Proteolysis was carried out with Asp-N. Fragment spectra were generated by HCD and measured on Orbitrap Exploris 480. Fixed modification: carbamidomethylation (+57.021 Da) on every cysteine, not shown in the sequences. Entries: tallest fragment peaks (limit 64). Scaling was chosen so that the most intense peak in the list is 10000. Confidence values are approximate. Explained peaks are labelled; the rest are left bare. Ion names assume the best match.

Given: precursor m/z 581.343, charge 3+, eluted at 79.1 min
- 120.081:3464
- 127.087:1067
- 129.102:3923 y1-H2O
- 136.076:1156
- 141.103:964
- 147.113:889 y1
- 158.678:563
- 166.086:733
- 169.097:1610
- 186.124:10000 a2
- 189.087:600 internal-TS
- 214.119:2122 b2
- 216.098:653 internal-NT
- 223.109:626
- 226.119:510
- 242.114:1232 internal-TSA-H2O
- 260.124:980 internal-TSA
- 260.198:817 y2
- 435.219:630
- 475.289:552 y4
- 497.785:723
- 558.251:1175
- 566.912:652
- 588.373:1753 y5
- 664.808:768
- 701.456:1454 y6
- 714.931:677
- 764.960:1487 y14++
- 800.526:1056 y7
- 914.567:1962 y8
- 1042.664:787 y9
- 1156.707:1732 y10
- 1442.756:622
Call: NVTSALNKNVILNTIK (0.99)
Formula: C76H136N22O24; Calculated monoisotopic mass: 1741.0098 Da; Bond coverage: 10 of 15; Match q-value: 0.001; Termini: one end was not made by the enzyme